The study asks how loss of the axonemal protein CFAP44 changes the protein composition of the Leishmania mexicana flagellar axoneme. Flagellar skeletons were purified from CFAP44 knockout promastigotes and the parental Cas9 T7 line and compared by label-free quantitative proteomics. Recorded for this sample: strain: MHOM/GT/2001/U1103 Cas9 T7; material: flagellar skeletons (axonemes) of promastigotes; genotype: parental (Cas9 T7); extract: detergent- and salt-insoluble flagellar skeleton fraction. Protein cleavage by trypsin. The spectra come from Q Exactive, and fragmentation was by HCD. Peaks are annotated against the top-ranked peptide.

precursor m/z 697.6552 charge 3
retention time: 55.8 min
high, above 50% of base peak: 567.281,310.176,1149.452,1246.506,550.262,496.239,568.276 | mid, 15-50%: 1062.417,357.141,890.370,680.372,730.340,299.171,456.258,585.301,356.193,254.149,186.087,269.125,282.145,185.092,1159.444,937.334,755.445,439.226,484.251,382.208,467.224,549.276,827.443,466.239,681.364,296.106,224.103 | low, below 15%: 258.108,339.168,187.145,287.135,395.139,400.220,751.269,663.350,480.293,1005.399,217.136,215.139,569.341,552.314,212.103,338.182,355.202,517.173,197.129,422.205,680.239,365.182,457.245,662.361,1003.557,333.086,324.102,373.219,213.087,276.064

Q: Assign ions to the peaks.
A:
m/z 310.176: y2 +YK
m/z 496.239: y4 +GE
m/z 567.281: y5 +A
m/z 730.340: y6 +Y
m/z 890.370: y7 +C(+57.02)
m/z 1005.399: y8 +D
m/z 1062.417: y9 +G
m/z 1149.452: y10 +S
m/z 1246.506: y11 +P
m/z 186.087: b2 +QG
m/z 299.171: b3 +L
m/z 356.193: b4 +G
m/z 484.251: b5 +Q
m/z 585.301: b6 +T
m/z 282.145: b3-17
m/z 338.182: b4-18
m/z 339.168: b4-17
m/z 466.239: b5-18
m/z 467.224: b5-17
m/z 568.276: b6-17
m/z 680.372: b7-18
m/z 827.443: b8-18
m/z 456.258: a5
m/z 185.092: int PS
m/z 187.145: int TL-28
m/z 197.129: int TL-18
m/z 215.139: int TL
m/z 258.108: int AGE
m/z 269.125: int GQT-18
m/z 276.064: int DC(+57.02)
m/z 287.135: int GQT
m/z 296.106: int C(+57.02)Y-28
m/z 324.102: int C(+57.02)Y
m/z 333.086: int GDC(+57.02)
m/z 357.141: int PSGD
m/z 395.139: int C(+57.02)YA
m/z 400.220: int LGQT
m/z 517.173: int PSGDC(+57.02)
m/z 680.239: int PSGDC(+57.02)Y

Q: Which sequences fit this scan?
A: QGLGQTLFPSGDC(+57.02)YAGEYK
How sure: 99%